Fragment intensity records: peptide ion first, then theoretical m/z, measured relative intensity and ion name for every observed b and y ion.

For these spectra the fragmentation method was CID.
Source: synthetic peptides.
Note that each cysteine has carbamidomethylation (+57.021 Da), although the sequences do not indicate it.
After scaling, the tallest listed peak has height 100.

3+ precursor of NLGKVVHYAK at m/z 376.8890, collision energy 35
147.113[1] "y1"
207.129[1] "b4++"
218.150[1] "y2"
228.134[8] "b2"
259.640[2] "y4++"
285.156[1] "b3"
306.197[1] "b6++"
309.174[2] "y5++"
358.708[13] "y6++"
381.213[1] "y3"
413.251[1] "b4"
422.756[2] "y7++"
451.266[100] "y8++"
456.259[1] "b8++"
491.777[4] "b9++"
507.808[17] "y9++"
518.272[3] "y4"
611.388[1] "b6"
617.341[1] "y5"
716.409[2] "y6"
748.446[1] "b7"
901.525[1] "y8"

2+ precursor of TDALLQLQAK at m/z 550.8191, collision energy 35
217.082[13] "b2"
218.150[11] "y2"
288.119[33] "b3"
294.179[9] "y5++"
346.208[16] "y3"
350.721[1] "y6++"
401.203[34] "b4"
407.263[2] "y7++"
442.782[2] "y8++"
459.293[33] "y4"
500.295[1] "y9++"
514.287[38] "b5"
587.351[65] "y5"
642.346[18] "b6"
700.435[100] "y6"
755.430[19] "b7"
813.519[22] "y7"
883.488[21] "b8"
884.556[38] "y8"
954.525[14] "b9"
999.583[1] "y9"

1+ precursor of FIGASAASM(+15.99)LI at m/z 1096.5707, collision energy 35
318.181[1] "b3"
389.218[1] "b4"
392.221[2] "y3"
476.250[1] "b5"
479.253[5] "y4"
547.287[4] "b6"
550.291[4] "y5"
618.325[11] "b7"
621.328[6] "y6"
705.357[18] "b8"
708.360[14] "y7"
779.397[13] "y8"
836.418[100] "y9"
852.392[23] "b9"
949.502[5] "y10"
965.476[72] "b10"

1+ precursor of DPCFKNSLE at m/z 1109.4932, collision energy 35
373.118[2] "b3"
462.219[1] "y4"
520.186[4] "b4"
590.314[5] "y5"
648.281[3] "b5"
737.383[7] "y6"
762.324[3] "b6"
849.356[5] "b7"
897.413[7] "y7"
962.440[21] "b8"
994.466[100] "y8"